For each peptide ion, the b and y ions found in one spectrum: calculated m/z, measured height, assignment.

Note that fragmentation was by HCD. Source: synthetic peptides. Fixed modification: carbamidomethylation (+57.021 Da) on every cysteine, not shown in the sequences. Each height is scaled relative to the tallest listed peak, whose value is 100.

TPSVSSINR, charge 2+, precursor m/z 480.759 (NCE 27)
[175.119, 2] = y1
[199.108, 26] = b2
[286.140, 7] = b3
[289.162, 2] = y2
[381.709, 1] = y7 2+
[385.208, 6] = b4
[402.246, 3] = y3
[430.235, 100] = y8 2+
[489.278, 12] = y4
[576.310, 75] = y5
[675.378, 22] = y6
[762.410, 69] = y7
[859.463, 6] = y8

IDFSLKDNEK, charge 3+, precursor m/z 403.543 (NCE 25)
[147.113, 4] = y1
[229.118, 6] = b2
[373.706, 2] = y6 2+
[390.198, 4] = y3
[417.222, 14] = y7 2+
[490.756, 36] = y8 2+
[505.225, 6] = y4
[548.269, 100] = y9 2+
[633.320, 8] = y5
[746.404, 6] = y6
[833.436, 10] = y7

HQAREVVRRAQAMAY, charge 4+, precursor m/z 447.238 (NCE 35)
[182.081, 100] = y1
[247.135, 3] = b4 2+
[253.118, 15] = y2
[266.125, 5] = b2
[378.220, 4] = b9 3+
[401.899, 4] = b10 3+
[444.585, 22] = b11 3+
[468.264, 43] = b12 3+
[488.775, 3] = b8 2+
[507.609, 8] = y13 3+
[511.944, 74] = b13 3+
[535.623, 30] = b14 3+
[550.295, 26] = y14 3+
[566.826, 3] = b9 2+
[582.819, 4] = y10 2+
[602.344, 3] = b10 2+
[622.306, 3] = b5
[647.340, 1] = y11 2+
[666.374, 3] = b11 2+
[701.892, 9] = b12 2+

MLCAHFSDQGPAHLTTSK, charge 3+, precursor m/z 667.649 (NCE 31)
[147.113, 28] = y1
[234.145, 19] = y2
[245.132, 36] = b2
[335.193, 16] = y3
[343.695, 18] = y6 2+
[405.162, 26] = b3
[427.740, 34] = y8 2+
[436.240, 29] = y4
[456.251, 19] = y9 2+
[520.280, 6] = y10 2+
[549.324, 31] = y5
[613.258, 21] = b5
[621.310, 18] = y12 2+
[686.383, 31] = y6
[694.844, 27] = y13 2+
[726.811, 21] = b13 2+
[757.420, 14] = y7
[760.327, 18] = b6
[763.373, 55] = y14 2+
[798.892, 43] = y15 2+
[833.877, 6] = b15 2+
[854.473, 30] = y8
[878.907, 100] = y16 2+
[911.495, 38] = y9
[935.449, 22] = y17 2+
[962.386, 42] = b8
[1090.444, 16] = b9
[1147.466, 15] = b10
[1241.612, 16] = y12
[1388.680, 7] = y13

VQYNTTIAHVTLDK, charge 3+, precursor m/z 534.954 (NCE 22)
[147.113, 1] = y1
[228.134, 22] = b2
[391.198, 1] = b3
[476.271, 1] = y4
[499.287, 1] = y9 2+
[549.811, 4] = y10 2+
[606.833, 10] = y11 2+
[688.364, 100] = y12 2+
[712.399, 2] = y6
[752.394, 12] = y13 2+
[783.436, 3] = y7
[896.520, 1] = y8
[997.568, 1] = y9
[1098.615, 1] = y10

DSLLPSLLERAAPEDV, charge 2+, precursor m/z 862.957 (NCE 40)
[118.086, 6] = y1
[203.066, 33] = b2
[233.113, 8] = y2
[316.150, 42] = b3
[362.156, 5] = y3
[429.234, 5] = b4
[459.209, 38] = y4
[530.246, 3] = y5
[757.384, 15] = y7
[886.427, 14] = y8
[999.511, 18] = y9
[1112.595, 9] = y10
[1124.631, 6] = b10
[1195.668, 6] = b11
[1199.627, 18] = y11
[1266.705, 11] = b12
[1296.679, 100] = y12
[1409.763, 3] = y13